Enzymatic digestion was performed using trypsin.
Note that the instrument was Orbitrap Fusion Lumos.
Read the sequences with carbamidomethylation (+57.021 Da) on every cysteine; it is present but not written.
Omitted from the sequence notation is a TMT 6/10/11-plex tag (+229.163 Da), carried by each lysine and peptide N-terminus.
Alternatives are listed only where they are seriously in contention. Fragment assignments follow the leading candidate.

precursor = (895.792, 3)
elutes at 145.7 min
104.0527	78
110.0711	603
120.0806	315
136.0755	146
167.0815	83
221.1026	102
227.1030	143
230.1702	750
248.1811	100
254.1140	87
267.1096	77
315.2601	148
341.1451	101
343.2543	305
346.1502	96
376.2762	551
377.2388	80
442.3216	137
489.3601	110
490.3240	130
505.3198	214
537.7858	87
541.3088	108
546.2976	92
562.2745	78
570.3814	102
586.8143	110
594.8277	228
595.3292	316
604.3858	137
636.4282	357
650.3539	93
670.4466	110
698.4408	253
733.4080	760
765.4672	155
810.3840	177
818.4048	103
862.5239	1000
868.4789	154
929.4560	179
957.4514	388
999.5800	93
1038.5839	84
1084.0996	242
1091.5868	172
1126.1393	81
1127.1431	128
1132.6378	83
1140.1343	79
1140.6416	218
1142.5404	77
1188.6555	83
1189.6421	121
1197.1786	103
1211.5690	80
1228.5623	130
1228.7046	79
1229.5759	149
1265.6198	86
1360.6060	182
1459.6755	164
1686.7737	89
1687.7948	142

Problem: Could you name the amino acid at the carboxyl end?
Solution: Lysine, written K.

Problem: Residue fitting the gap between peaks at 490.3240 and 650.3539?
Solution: Between the peaks lies a gap of 160.0299, matching cysteine (C) with carbamidomethylation, for which the residue mass is 160.0306.

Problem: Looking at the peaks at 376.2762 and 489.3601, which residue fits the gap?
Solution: The step is 113.0839; leucine or isoleucine (L/I) has residue mass 113.0841 and matches it.

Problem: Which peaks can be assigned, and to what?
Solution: 104.0527 = immonium M; 110.0711 = immonium H; 120.0806 = immonium F; 230.1702 = tag ion; 315.2601 = a1; 343.2543 = b1; 376.2762 = y1; 489.3601 = y2; 490.3240 = b2; 636.4282 = y3; 650.3539 = b3; 765.4672 = y4; 810.3840 = b4; 862.5239 = y5; 929.4560 = a5; 957.4514 = b5; 999.5800 = y6; 1228.5623 = b8; 1229.5759 = b8 iso1

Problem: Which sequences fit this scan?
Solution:
1) LFCCFPSSMVVEHPEFLK (confidence 99%)

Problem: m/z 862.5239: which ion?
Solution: The peak at m/z 862.5239 comes from y5, that is, the last 5 residues (PEFLK), charge 1+.